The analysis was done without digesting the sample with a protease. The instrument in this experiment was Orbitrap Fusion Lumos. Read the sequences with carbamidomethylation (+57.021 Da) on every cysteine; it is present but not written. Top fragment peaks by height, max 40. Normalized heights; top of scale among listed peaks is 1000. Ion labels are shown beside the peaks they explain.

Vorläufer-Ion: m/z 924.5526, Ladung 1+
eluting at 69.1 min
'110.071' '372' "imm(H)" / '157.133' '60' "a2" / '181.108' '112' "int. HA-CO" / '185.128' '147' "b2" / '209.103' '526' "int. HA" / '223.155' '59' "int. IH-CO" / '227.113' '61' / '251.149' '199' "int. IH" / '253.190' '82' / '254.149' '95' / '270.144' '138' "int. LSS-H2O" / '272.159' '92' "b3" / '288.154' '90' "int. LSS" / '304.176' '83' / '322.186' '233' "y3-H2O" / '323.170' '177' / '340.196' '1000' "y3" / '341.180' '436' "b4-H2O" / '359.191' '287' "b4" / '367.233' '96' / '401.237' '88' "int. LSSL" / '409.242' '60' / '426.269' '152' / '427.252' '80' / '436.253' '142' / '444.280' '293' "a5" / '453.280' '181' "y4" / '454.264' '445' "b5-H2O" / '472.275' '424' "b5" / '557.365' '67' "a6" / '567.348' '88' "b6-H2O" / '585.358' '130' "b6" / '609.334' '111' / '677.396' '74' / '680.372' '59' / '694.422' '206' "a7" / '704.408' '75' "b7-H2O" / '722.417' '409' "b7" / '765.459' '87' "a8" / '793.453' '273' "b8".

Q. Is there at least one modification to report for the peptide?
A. None to report.

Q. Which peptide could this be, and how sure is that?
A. {"ALSSLIHAL": "99%"}